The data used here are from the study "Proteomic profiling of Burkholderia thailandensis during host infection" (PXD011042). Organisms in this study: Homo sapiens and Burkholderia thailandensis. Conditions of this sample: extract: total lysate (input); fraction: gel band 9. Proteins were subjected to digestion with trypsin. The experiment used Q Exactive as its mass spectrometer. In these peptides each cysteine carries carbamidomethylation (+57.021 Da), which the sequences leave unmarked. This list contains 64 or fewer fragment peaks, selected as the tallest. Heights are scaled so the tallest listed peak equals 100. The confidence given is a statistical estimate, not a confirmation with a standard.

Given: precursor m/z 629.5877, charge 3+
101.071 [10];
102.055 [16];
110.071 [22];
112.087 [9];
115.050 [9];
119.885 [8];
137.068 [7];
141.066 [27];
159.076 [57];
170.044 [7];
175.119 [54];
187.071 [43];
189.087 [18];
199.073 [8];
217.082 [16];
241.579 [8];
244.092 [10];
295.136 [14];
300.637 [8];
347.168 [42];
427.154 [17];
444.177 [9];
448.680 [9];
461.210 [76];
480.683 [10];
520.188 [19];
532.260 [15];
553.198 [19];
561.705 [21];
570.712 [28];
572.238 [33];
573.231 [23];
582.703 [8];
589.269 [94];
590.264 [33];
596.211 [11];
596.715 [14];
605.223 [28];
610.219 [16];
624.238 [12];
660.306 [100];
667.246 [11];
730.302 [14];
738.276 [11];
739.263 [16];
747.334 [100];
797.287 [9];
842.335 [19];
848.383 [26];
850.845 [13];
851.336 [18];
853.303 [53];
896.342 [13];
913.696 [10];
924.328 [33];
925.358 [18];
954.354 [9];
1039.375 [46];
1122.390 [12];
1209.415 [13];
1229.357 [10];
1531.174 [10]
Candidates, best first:
  GEGGEHGDGGADTSAQNGDR (99%)
Intensity explained: 72%
Bonds covered: 12 of 19
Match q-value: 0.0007
From protein: Trigger factor (tig, Q2SWQ8)
Organism: Burkholderia thailandensis
Annotation: imm. Q 101.071; imm. E 102.055; imm. H 110.071; imm. R-NH3 112.087; internal GG 115.050; a2 159.076; y1 175.119; b2 187.071; internal TS 189.087; internal DT-H2O 199.073; internal DT 217.082; b3 244.092; y5²⁺ 295.136; y3 347.168; b10²⁺ 427.154; y4-NH3 444.177; y4 461.210; b12²⁺ 520.188; b13-H2O²⁺ 561.705; b13²⁺ 570.712; y5-NH3 572.238; y5 589.269; b14-H2O²⁺ 605.223; b7 624.238; y6 660.306; y7-NH3 730.302; b8 739.263; y7 747.334; y18-NH3²⁺ 842.335; y8 848.383; y18²⁺ 850.845; b10 853.303; b12 1039.375